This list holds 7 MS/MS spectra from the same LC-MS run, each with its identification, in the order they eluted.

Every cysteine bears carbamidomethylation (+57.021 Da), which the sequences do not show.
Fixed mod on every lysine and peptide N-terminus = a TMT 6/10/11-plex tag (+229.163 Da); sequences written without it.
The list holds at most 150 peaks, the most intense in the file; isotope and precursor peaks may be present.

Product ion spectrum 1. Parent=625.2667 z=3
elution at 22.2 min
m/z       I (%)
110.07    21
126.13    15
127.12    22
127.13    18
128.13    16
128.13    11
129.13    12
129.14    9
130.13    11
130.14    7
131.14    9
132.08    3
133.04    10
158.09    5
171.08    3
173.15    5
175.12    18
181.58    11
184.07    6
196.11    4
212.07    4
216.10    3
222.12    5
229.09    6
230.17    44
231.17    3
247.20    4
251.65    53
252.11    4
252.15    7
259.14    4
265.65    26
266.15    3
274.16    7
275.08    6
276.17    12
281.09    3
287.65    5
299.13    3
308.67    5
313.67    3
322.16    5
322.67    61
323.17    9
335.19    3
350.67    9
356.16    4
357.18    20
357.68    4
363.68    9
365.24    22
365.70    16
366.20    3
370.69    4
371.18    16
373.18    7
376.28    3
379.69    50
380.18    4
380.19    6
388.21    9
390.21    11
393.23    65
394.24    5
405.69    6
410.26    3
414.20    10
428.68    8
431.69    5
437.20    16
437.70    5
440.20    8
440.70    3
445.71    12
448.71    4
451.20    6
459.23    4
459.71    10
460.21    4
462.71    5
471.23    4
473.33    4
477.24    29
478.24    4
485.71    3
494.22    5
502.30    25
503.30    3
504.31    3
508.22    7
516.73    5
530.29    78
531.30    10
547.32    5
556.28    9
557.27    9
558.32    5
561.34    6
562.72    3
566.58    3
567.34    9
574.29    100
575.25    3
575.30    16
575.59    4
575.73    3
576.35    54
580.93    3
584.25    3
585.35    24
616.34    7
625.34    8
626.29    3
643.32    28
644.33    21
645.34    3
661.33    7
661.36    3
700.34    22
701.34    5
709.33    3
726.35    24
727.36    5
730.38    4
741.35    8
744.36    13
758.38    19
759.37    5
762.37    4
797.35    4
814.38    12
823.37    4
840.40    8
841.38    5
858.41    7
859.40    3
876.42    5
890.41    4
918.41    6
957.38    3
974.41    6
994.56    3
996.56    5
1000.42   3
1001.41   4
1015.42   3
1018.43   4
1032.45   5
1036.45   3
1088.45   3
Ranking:
* YHNNCNTS(+79.97)PSNTR, 90%
* YHNNCNT(+79.97)SPSNTR, 10%
Localization is not certain.
Molecular formula: C69[13C]4H114N24[15N]O29PS | Mass error: +0.3 ppm | Share of listed intensity explained: 63% | Source protein: ATPase AAA-type core domain-containing protein (PF3D7_0503200, Q8I469) | Protein positions: 576-588
Peak assignments (top candidate): 110.07: imm(H), 126.13: tag reporter, 127.12: tag reporter, 127.13: tag reporter, 128.13: tag reporter, 128.13: tag reporter, 129.13: tag reporter, 129.14: tag reporter, 130.13: tag reporter, 130.14: tag reporter, 131.14: tag reporter, 133.04: imm(C(cam)), 158.09: y1-17, 175.12: y1, 216.10: int(NT), 229.09: int(NN), 230.17: intact tag, 231.17: intact tag isotope, 252.11: int(HN), 259.14: y2-17, 265.65: b2^2+, 266.15: b2^2+ isotope, 275.08: int(NC), 276.17: y2, 287.65: y5^2+, 299.13: int(PSN), 313.67: b3-18^2+, 322.16: y6-98^2+, 322.67: b3^2+, 323.17: b3^2+ isotope, 365.24: a1, 370.69: b4-18^2+, 371.18: b4-17^2+, 373.18: y3-17, 379.69: b4^2+, 380.19: b4^2+ isotope, 390.21: y3, 393.23: b1, 394.24: b1 isotope, 451.20: b5-17^2+, 459.23: y4-18, 459.71: b5^2+, 460.21: b5^2+ isotope, 477.24: y4, 478.24: y4 isotope, 502.30: a2, 503.30: a2 isotope, 508.22: b6-17^2+, 516.73: b6^2+, 530.29: b2, 531.30: b2 isotope, 556.28: y5-18, 557.27: y5-17, 574.29: y5, 575.30: y5 isotope, 616.34: a3, 643.32: y6-98, 644.33: b3, 645.34: b3 isotope, 730.38: a4, 741.35: b4-17, 744.36: y7-98, 758.38: b4, 858.41: y8-98, 890.41: a5, 918.41: b5, 1015.42: b6-17, 1018.43: y9-98, 1032.45: b6

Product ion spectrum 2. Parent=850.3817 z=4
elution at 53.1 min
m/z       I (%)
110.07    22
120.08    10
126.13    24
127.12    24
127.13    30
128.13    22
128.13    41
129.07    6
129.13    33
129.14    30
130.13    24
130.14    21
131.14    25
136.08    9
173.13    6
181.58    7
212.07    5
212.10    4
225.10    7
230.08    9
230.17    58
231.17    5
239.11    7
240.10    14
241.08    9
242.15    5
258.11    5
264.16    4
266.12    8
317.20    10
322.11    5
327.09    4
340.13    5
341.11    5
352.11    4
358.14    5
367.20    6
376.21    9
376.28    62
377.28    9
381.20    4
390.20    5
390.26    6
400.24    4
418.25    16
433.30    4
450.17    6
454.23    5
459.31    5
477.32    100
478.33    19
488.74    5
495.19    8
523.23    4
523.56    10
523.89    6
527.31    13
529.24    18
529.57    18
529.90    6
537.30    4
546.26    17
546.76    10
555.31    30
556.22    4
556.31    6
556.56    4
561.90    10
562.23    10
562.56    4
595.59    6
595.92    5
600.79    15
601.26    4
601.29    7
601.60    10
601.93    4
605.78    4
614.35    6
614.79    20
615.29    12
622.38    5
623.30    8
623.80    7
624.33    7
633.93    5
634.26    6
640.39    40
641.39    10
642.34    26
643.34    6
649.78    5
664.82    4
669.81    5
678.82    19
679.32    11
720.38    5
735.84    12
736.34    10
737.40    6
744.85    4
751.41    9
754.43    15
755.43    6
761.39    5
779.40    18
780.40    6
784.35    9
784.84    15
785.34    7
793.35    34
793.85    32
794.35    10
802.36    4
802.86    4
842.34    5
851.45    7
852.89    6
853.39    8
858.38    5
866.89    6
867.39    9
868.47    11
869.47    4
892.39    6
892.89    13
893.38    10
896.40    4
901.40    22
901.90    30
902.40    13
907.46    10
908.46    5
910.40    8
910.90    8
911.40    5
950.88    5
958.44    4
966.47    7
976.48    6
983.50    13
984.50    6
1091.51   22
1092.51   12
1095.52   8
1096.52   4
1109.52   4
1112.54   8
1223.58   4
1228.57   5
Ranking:
* STHSHQS(+79.97)DHQNDFSLQQEDNNYTK, 99%
Molecular formula: C133[13C]8H211N40[15N]2O54P | Mass error: -0.8 ppm | Share of listed intensity explained: 75% | Source protein: acetate--CoA ligase (PF3D7_0627800, C6KTB4) | Protein positions: 300-323
Peak assignments: 110.07: imm(H), 120.08: imm(F), 126.13: tag reporter, 127.12: tag reporter, 127.13: tag reporter, 128.13: tag reporter, 128.13: tag reporter, 129.13: tag reporter, 129.14: tag reporter, 130.13: tag reporter, 130.14: tag reporter, 131.14: tag reporter, 136.08: imm(Y), 225.10: int(HS), 230.08: int(ND), 230.17: intact tag, 231.17: intact tag isotope, 239.11: int(TH), 240.10: int(QE-18), 242.15: int(LQ), 258.11: int(QE), 266.12: int(HQ), 317.20: b1, 358.14: int(QND), 376.28: y1, 377.28: y1 isotope, 381.20: b5-18^2+, 390.20: b5^2+, 390.26: a2, 400.24: b2-18, 418.25: b2, 454.23: b6^2+, 459.31: y2-18, 477.32: y2, 478.33: y2 isotope, 488.74: b7-98^2+, 495.19: int(DHQN), 527.31: a3, 537.30: b3-18, 546.26: b8-98^2+, 546.76: b8-98^2+ isotope, 555.31: b3, 556.31: b3 isotope, 561.90: b12^3+, 562.23: b12^3+ isotope, 562.56: b12^3+ 2nd isotope, 614.35: a4, 614.79: b9-98^2+, 615.29: b9-98^2+ isotope, 622.38: y3-18, 624.33: b4-18, 640.39: y3, 641.39: y3 isotope, 642.34: b4, 643.34: b4 isotope, 678.82: b10-98^2+, 679.32: b10-98^2+ isotope, 735.84: b11-98^2+, 736.34: b11-98^2+ isotope, 737.40: y4-17, 751.41: a5, 754.43: y4, 755.43: y4 isotope, 761.39: b5-18, 779.40: b5, 780.40: b5 isotope, 793.35: b12-98^2+, 793.85: b12-98^2+ isotope, 794.35: b12-98^2+ 2nd isotope, 842.34: b12^2+, 866.89: b13-98^2+, 867.39: b13-98^2+ isotope, 868.47: y5, 869.47: y5 isotope, 907.46: b6, 908.46: b6 isotope, 910.40: b14-98^2+, 910.90: b14-98^2+ isotope, 911.40: b14-98^2+ 2nd isotope, 950.88: b14-17^2+, 966.47: y6-17, 976.48: b7-98, 983.50: y6, 984.50: y6 isotope, 1091.51: b8-98, 1092.51: b8-98 isotope, 1095.52: y7-17, 1096.52: y7-17 isotope, 1112.54: y7, 1223.58: y8-17, 1228.57: b9-98

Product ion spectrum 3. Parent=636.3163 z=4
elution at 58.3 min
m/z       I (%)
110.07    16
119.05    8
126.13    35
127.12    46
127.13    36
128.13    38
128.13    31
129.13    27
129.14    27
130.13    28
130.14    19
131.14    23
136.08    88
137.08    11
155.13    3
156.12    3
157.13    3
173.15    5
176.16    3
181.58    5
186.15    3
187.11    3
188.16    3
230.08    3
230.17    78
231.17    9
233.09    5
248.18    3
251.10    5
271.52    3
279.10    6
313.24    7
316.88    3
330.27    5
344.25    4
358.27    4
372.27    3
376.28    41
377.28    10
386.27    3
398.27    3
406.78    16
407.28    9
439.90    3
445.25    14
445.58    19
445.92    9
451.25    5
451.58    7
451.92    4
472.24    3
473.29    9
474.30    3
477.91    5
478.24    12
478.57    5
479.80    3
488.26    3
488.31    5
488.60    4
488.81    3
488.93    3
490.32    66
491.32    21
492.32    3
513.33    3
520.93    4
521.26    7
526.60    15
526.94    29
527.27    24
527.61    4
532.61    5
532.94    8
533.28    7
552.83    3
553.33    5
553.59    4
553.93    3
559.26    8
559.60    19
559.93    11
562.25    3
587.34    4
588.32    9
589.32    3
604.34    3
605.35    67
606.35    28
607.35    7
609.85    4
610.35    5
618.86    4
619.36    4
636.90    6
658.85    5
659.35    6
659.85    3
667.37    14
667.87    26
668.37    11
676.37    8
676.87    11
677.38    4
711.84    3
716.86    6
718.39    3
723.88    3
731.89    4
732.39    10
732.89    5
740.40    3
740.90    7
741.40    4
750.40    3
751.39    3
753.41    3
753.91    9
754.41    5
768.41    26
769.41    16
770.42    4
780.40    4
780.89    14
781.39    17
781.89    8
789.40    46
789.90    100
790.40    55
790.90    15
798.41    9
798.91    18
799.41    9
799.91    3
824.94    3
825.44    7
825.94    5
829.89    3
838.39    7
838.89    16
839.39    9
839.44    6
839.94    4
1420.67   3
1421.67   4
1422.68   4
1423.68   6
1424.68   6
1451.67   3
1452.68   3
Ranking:
* RKS(+79.97)YENDEDVYDNK, 99%
Molecular formula: C98[13C]12H172N24[15N]3O39P | Mass error: +0.2 ppm | Share of listed intensity explained: 54% | Source protein: Zinc finger protein, putative (PF3D7_1243100, Q8I4Z8) | Protein positions: 5-18
Peak assignments: 126.13: tag reporter, 127.12: tag reporter, 127.13: tag reporter, 128.13: tag reporter, 128.13: tag reporter, 129.13: tag reporter, 129.14: tag reporter, 130.13: tag reporter, 130.14: tag reporter, 131.14: tag reporter, 136.08: imm(Y), 137.08: imm(Y) isotope, 230.08: int(ND), 230.17: intact tag, 231.17: intact tag isotope, 251.10: int(YD-28), 279.10: int(YD), 372.27: b2^2+, 376.28: y1, 377.28: y1 isotope, 386.27: b1, 406.78: b3-98^2+, 407.28: b3-98^2+ isotope, 473.29: y2-17, 474.30: y2-17 isotope, 477.91: b7^3+, 488.31: b4-98^2+, 488.81: b4-98^2+ isotope, 490.32: y2, 491.32: y2 isotope, 492.32: y2 2nd isotope, 552.83: b5-98^2+, 559.26: b9^3+, 587.34: y3-18, 588.32: y3-17, 589.32: y3-17 isotope, 605.35: y3, 606.35: y3 isotope, 607.35: y3 2nd isotope, 609.85: b6-98^2+, 610.35: b6-98^2+ isotope, 667.37: b7-98^2+, 731.89: b8-98^2+, 750.40: y4-18, 751.39: y4-17, 768.41: y4, 769.41: y4 isotope, 770.42: y4 2nd isotope, 789.40: b9-98^2+, 829.89: b9-17^2+, 838.39: b9^2+

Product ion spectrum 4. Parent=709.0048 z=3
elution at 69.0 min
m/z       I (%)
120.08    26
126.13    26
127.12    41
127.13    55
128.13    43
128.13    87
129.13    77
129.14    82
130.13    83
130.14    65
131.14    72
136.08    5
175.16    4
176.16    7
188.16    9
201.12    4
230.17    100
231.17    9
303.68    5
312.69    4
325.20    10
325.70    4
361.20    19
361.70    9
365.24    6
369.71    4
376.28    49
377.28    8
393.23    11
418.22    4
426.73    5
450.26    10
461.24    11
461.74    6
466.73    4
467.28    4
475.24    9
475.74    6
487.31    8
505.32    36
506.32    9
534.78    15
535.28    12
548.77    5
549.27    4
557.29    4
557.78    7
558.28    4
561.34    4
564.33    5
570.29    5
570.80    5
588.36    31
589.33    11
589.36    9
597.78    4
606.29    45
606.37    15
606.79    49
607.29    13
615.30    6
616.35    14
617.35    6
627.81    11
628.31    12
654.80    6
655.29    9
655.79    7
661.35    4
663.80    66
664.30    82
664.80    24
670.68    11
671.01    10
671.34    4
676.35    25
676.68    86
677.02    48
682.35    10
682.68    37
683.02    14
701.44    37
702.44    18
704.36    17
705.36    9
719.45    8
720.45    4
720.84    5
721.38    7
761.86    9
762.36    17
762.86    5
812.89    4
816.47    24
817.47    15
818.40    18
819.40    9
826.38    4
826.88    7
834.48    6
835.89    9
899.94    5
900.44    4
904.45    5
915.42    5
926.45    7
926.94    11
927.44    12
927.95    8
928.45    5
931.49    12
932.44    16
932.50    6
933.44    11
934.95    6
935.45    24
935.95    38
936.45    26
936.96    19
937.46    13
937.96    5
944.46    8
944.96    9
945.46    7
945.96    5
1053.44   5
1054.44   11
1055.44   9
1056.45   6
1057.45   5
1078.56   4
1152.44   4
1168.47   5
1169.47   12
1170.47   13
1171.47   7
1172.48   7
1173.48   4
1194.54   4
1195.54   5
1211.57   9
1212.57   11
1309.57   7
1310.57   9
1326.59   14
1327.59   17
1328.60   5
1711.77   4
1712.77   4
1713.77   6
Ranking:
* YGRDNNFDDIT(+79.97)EK, 99%
Molecular formula: C83[13C]8H140N21[15N]2O33P | Mass error: -0.2 ppm | Share of listed intensity explained: 67% | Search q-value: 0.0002 | Source protein: Uncharacterized protein (PF3D7_0822900, Q8IB63) | Protein positions: 533-545
Peak assignments: 120.08: imm(F), 126.13: tag reporter, 127.12: tag reporter, 127.13: tag reporter, 128.13: tag reporter, 128.13: tag reporter, 129.13: tag reporter, 129.14: tag reporter, 130.13: tag reporter, 130.14: tag reporter, 131.14: tag reporter, 136.08: imm(Y), 230.17: intact tag, 231.17: intact tag isotope, 303.68: b3^2+, 361.20: b4^2+, 361.70: b4^2+ isotope, 365.24: a1, 376.28: y1, 377.28: y1 isotope, 393.23: b1, 418.22: b5^2+, 450.26: b2, 466.73: b6-17^2+, 475.24: b6^2+, 475.74: b6^2+ isotope, 487.31: y2-18, 505.32: y2, 506.32: y2 isotope, 548.77: b7^2+, 549.27: b7^2+ isotope, 589.33: b3-17, 597.78: b8-17^2+, 606.29: b8^2+, 606.79: b8^2+ isotope, 607.29: b8^2+ 2nd isotope, 654.80: b9-18^2+, 655.29: b9-17^2+, 655.79: b9-17^2+ isotope, 663.80: b9^2+, 664.30: b9^2+ isotope, 664.80: b9^2+ 2nd isotope, 676.35: precursor-98^3+, 701.44: y4-98, 702.44: y4-98 isotope, 704.36: b4-17, 705.36: b4-17 isotope, 721.38: b4, 761.86: b11-98^2+, 762.36: b11-98^2+ isotope, 762.86: b11-98^2+ 2nd isotope, 816.47: y5-98, 817.47: y5-98 isotope, 818.40: b5-17, 819.40: b5-17 isotope, 826.38: b12-98^2+, 826.88: b12-98^2+ isotope, 931.49: y6-98, 932.44: b6-17, 932.50: y6-98 isotope, 933.44: b6-17 isotope, 1078.56: y7-98, 1194.54: b8-17, 1195.54: b8-17 isotope, 1211.57: b8, 1212.57: b8 isotope, 1309.57: b9-17, 1310.57: b9-17 isotope, 1326.59: b9, 1327.59: b9 isotope, 1328.60: b9 2nd isotope

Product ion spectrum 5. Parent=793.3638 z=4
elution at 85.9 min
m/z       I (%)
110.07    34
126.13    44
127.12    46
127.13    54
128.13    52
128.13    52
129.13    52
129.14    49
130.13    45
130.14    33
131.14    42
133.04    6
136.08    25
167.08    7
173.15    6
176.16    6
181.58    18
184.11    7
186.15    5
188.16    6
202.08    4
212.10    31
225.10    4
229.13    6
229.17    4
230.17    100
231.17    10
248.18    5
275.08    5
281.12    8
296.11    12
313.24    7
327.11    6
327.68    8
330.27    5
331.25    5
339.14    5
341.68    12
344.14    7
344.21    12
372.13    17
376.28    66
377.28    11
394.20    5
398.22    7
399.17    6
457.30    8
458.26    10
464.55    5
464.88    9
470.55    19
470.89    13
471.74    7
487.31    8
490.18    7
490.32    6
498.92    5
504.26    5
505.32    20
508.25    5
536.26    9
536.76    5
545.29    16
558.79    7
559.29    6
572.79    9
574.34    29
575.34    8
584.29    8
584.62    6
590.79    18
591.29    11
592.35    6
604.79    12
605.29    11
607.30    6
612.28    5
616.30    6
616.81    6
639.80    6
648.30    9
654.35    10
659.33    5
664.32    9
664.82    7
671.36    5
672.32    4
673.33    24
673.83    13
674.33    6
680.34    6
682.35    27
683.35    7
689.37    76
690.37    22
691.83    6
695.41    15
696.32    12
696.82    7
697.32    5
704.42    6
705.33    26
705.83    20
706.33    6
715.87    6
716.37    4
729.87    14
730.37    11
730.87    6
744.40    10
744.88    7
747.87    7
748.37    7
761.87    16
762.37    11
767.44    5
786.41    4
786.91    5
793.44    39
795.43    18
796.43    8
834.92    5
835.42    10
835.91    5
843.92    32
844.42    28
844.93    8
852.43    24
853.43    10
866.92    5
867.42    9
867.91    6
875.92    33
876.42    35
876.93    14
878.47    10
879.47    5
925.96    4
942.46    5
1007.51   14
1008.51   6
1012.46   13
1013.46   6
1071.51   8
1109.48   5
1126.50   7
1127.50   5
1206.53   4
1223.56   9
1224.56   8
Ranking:
* NNSHLM(+15.99)EHSNLLDVPNCYDS(+79.97)EK, 99%
Molecular formula: C124[13C]8H207N34[15N]2O48PS2 | Mass error: +0.3 ppm | Share of listed intensity explained: 72% | Source protein: Ankyrin-repeat protein, putative (PF3D7_0627100, C6KTA7) | Protein positions: 763-784
Peak assignments: 110.07: imm(H), 126.13: tag reporter, 127.12: tag reporter, 127.13: tag reporter, 128.13: tag reporter, 128.13: tag reporter, 129.13: tag reporter, 129.14: tag reporter, 130.13: tag reporter, 130.14: tag reporter, 131.14: tag reporter, 133.04: imm(C(cam)), 136.08: imm(Y), 184.11: int(PN-28), 202.08: int(NS), 212.10: int(PN), 225.10: int(SH), 230.17: intact tag, 231.17: intact tag isotope, 275.08: int(NC), 339.14: int(NSH), 341.68: b4^2+, 344.21: b1, 372.13: int(PNC), 376.28: y1, 377.28: y1 isotope, 398.22: b5^2+, 458.26: b2, 470.55: b10^3+, 470.89: b10^3+ isotope, 471.74: b6^2+, 487.31: y2-18, 505.32: y2, 508.25: b11^3+, 536.26: b7^2+, 536.76: b7^2+ isotope, 545.29: b3, 574.34: y3-98, 575.34: y3-98 isotope, 584.29: b13^3+, 584.62: b13^3+ isotope, 604.79: b8^2+, 605.29: b8^2+ isotope, 612.28: y8-98^2+, 648.30: b9^2+, 654.35: a4, 672.32: y3, 682.35: b4, 683.35: b4 isotope, 689.37: y4-98, 690.37: y4-98 isotope, 696.32: b10-18^2+, 696.82: b10-18^2+ isotope, 697.32: b10-18^2+ 2nd isotope, 705.33: b10^2+, 705.83: b10^2+ isotope, 706.33: b10^2+ 2nd isotope, 761.87: b11^2+, 762.37: b11^2+ isotope, 767.44: a5, 795.43: b5, 796.43: b5 isotope, 852.43: y5-98, 853.43: y5-98 isotope, 866.92: b13-18^2+, 867.42: b13-17^2+, 867.91: b13-17^2+ isotope, 875.92: b13^2+, 876.42: b13^2+ isotope, 876.93: b13^2+ 2nd isotope, 878.47: b6-64, 879.47: b6-64 isotope, 942.46: b6, 1007.51: b7-64, 1008.51: b7-64 isotope, 1012.46: y6-98, 1013.46: y6-98 isotope, 1071.51: b7, 1126.50: y7-98, 1127.50: y7-98 isotope, 1223.56: y8-98, 1224.56: y8-98 isotope

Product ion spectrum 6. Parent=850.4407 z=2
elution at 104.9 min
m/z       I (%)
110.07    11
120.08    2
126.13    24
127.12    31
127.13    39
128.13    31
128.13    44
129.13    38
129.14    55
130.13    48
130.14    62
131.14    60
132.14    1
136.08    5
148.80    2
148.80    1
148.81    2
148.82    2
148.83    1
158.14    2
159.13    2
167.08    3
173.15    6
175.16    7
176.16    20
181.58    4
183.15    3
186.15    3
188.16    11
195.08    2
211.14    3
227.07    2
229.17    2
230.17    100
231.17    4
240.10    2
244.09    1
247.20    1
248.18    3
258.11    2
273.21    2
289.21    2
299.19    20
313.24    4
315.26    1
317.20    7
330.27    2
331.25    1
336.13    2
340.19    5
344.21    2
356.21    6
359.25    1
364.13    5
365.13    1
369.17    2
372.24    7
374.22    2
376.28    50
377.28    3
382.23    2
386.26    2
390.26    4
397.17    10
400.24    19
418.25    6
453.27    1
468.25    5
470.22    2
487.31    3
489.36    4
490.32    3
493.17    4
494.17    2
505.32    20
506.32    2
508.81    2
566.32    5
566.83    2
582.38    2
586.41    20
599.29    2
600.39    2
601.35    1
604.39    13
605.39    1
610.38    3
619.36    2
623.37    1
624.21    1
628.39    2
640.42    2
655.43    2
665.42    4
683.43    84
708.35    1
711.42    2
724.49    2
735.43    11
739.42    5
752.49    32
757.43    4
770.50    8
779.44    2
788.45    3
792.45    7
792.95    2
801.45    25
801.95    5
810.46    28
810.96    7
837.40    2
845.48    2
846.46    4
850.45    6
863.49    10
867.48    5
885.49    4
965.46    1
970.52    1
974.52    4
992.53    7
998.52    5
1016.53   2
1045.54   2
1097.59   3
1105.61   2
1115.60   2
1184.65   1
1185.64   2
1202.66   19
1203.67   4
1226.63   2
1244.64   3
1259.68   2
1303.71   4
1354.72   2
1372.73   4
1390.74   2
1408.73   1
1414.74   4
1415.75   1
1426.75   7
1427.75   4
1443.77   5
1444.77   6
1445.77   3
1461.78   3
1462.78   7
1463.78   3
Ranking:
* S(+79.97)TPLEQMVEK, 95%
Molecular formula: C65[13C]8H125N14[15N]2O25PS | Mass error: -0.0 ppm | Share of listed intensity explained: 62% | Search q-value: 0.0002 | Source protein: Elongation of fatty acids protein (PF3D7_0605900, C6KSQ7) | Protein positions: 87-96
Peak assignments: 126.13: tag reporter, 127.12: tag reporter, 127.13: tag reporter, 128.13: tag reporter, 128.13: tag reporter, 129.13: tag reporter, 129.14: tag reporter, 130.13: tag reporter, 130.14: tag reporter, 131.14: tag reporter, 132.14: tag reporter isotope, 230.17: intact tag, 231.17: intact tag isotope, 340.19: int(PLE), 359.25: y1-17, 369.17: a1, 376.28: y1, 377.28: y1 isotope, 397.17: b1, 400.24: b2-98, 468.25: int(PLEQ), 470.22: a2, 487.31: y2-18, 505.32: y2, 506.32: y2 isotope, 599.29: int(PLEQM), 604.39: y3, 605.39: y3 isotope, 610.38: b4-98, 708.35: b4, 735.43: y4, 739.42: b5-98, 801.45: precursor-98^2+, 801.95: precursor-98^2+ isotope, 837.40: b5, 845.48: y5-18, 846.46: y5-17, 850.45: precursor^2+, 863.49: y5, 867.48: b6-98, 965.46: b6, 974.52: y6-18, 992.53: y6, 998.52: b7-98, 1097.59: b8-98, 1105.61: y7, 1184.65: y8-18, 1185.64: y8-17, 1202.66: y8, 1203.67: y8 isotope, 1226.63: b9-98, 1303.71: y9

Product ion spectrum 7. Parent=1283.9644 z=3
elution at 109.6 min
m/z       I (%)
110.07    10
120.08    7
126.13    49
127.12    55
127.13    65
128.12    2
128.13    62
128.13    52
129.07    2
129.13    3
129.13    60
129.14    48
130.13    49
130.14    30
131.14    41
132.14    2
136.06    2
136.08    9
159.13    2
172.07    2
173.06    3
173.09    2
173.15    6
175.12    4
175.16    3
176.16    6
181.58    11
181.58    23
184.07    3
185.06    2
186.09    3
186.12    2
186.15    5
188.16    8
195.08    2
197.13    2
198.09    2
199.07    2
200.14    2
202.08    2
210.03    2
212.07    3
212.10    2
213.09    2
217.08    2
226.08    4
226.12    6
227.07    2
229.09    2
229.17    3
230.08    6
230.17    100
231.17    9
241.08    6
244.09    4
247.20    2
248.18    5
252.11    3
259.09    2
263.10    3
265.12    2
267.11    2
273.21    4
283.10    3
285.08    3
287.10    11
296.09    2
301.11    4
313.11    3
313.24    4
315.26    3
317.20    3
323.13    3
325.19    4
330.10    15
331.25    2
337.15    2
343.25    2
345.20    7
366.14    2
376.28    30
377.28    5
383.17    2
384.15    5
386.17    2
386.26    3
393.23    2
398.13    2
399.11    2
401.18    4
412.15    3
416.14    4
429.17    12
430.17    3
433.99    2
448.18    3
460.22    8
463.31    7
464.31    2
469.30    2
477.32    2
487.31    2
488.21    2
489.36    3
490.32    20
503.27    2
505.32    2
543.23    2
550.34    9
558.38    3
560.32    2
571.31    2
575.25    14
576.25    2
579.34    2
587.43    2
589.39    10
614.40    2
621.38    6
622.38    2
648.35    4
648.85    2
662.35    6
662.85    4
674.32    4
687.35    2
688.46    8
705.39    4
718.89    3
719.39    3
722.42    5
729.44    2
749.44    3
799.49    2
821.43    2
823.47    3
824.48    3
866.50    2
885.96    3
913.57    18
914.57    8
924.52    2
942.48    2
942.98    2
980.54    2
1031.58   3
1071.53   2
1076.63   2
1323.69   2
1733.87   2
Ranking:
* DDDVKYELFGENEEAEELNNNTTTASSK, 99%
Molecular formula: C155[13C]12H260N37[15N]3O63 | Mass error: +0.8 ppm | Share of listed intensity explained: 66% | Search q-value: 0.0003 | Source protein: Translocon component PTEX150 (PF3D7_1436300, Q8ILA1) | Protein positions: 446-473
Peak assignments: 120.08: imm(F), 126.13: tag reporter, 127.12: tag reporter, 127.13: tag reporter, 128.12: tag reporter, 128.13: tag reporter, 128.13: tag reporter, 129.13: tag reporter, 129.13: tag reporter, 129.14: tag reporter, 130.13: tag reporter, 130.14: tag reporter, 131.14: tag reporter, 132.14: tag reporter isotope, 136.08: imm(Y), 230.17: intact tag, 231.17: intact tag isotope, 283.10: int(GEN-18), 301.11: int(GEN), 317.20: a1, 345.20: b1, 376.28: y1, 377.28: y1 isotope, 448.18: int(FGEN), 460.22: b2, 463.31: y2, 464.31: y2 isotope, 550.34: y3, 575.25: b3, 576.25: b3 isotope, 621.38: y4, 622.38: y4 isotope, 662.35: b7^2+, 662.85: b7^2+ isotope, 674.32: b4, 705.39: y5-17, 718.89: b8^2+, 719.39: b8^2+ isotope, 722.42: y5, 749.44: int(VKYE), 823.47: y6, 924.52: y7, 942.48: b12^2+, 942.98: b12^2+ isotope, 1031.58: b5, 1323.69: b7

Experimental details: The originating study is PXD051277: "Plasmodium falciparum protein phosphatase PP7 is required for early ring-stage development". The sample was taken from Plasmodium falciparum 3D7. Conditions of this sample: strain: 3D7 DiCre PP7-HA:loxP; material: schizonts (saponin-lysed parasite pellet); medium: RPMI 1640 with Albumax II in human erythrocytes; extract: SMOAC phosphopeptide enrichment, basic reversed-phase fractionation; tmt channels: vehicle (DMSO) vs rapamycin-induced PP7 disruption, 5 each; fraction: fraction 4. enzyme=trypsin. How were the spectra acquired? On Orbitrap Eclipse, using HCD.